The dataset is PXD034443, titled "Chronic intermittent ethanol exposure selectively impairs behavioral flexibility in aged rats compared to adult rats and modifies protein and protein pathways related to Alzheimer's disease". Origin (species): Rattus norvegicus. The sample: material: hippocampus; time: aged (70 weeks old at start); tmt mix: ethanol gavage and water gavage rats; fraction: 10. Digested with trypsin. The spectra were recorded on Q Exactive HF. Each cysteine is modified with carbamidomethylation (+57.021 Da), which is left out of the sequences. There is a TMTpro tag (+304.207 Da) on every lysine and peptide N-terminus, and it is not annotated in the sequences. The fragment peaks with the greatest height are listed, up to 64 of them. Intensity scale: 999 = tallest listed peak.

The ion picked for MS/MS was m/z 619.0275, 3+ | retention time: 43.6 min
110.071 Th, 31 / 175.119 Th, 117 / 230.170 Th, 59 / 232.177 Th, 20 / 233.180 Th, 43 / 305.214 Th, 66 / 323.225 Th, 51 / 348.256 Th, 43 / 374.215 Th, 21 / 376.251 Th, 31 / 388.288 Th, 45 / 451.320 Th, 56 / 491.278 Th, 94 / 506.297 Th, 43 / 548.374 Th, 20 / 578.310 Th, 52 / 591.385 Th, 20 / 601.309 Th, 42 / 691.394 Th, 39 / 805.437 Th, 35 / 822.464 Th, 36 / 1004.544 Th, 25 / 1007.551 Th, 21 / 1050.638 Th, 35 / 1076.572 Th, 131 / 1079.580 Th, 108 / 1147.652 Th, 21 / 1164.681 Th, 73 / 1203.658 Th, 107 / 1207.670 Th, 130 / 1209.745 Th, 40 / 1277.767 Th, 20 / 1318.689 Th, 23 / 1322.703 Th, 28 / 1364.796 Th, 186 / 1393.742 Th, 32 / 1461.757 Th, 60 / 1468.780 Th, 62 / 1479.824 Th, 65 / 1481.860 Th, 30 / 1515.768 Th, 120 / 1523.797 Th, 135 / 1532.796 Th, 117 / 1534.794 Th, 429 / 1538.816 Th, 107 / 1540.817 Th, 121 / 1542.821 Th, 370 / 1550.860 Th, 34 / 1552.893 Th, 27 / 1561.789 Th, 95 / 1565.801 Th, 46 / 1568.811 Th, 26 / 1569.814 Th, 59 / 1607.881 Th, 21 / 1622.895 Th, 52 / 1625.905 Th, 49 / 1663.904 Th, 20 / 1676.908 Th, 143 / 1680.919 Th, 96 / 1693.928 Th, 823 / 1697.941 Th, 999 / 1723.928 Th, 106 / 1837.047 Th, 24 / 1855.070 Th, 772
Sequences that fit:
  ADSINKPFAQR [0.90]
Calculated mass: 1854.0609 Da; Bond coverage: 8 of 10; Protein match: Sphingomyelin phosphodiesterase 4 (Smpd4, A0A8I6B4V4); Taxon: Rattus norvegicus; Order taken from the database: K6-F8
Fragment ions:
  175.119 y1
  305.214 cleaved tag
  348.256 a1
  374.215 y3
  376.251 b1
  491.278 b2
  578.310 b3
  601.309 y5-NH3
  691.394 b4
  805.437 b5
  1050.638 y6
  1147.652 y7-NH3
  1164.681 y7
  1277.767 y8
  1364.796 y9
  1479.824 y10
  1481.860 b8
  1552.893 b9
  1855.070 parent